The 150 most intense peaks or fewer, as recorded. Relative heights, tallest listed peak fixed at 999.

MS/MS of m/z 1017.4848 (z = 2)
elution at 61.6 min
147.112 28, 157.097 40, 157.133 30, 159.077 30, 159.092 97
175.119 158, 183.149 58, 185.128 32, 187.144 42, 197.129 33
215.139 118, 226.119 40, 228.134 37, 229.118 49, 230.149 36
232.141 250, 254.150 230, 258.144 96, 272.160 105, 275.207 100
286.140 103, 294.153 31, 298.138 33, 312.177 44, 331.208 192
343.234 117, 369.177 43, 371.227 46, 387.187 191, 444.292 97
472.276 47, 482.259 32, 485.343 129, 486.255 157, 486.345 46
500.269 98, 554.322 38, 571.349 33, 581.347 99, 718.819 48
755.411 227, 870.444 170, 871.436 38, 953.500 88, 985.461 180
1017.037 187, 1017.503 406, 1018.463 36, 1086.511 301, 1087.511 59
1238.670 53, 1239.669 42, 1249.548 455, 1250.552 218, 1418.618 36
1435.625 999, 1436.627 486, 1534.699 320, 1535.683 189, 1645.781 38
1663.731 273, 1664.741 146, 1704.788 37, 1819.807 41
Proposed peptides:
1. ITGVEVWM[Dioxidation]TDDSSHLVGR - 75%
2. ITGVEVW[Dioxidation]MTDDSSHLVGR - 15%
Positional isomers that this scan does not fully resolve.
Source protein: Jacalin-type lectin domain-containing protein (DPMN_032081, A0A9D4M163)
Taxon: Dreissena polymorpha
Fragment ions for the first candidate: 157.097 = int. GV, 159.077 = int. TG, 159.092 = immonium W, 175.119 = y1, 187.144 = a2, 197.129 = b2-H2O, 215.139 = b2, 229.118 = int. VE, 232.141 = y2, 254.150 = b3-H2O, 258.144 = int. TGV, 272.160 = b3, 286.140 = int. GVE, 331.208 = y3, 343.234 = a4, 371.227 = b4, 387.187 = int. TGVE, 444.292 = y4, 472.276 = a5, 482.259 = b5-H2O, 500.269 = b5, 581.347 = y5, 755.411 = y7, 870.444 = y8, 985.461 = y9, 1086.511 = y10, 1087.511 = y10 13C, 1249.548 = y11, 1250.552 = y11 13C, 1418.618 = y12-NH3, 1435.625 = y12, 1436.627 = y12 13C, 1534.699 = y13, 1663.731 = y14, 1664.741 = y14 13C, 1819.807 = y16

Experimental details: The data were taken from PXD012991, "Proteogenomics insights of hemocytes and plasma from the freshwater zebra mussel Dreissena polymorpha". Taxon: Dreissena polymorpha. For digestion, trypsin was used. Spectra from Q Exactive.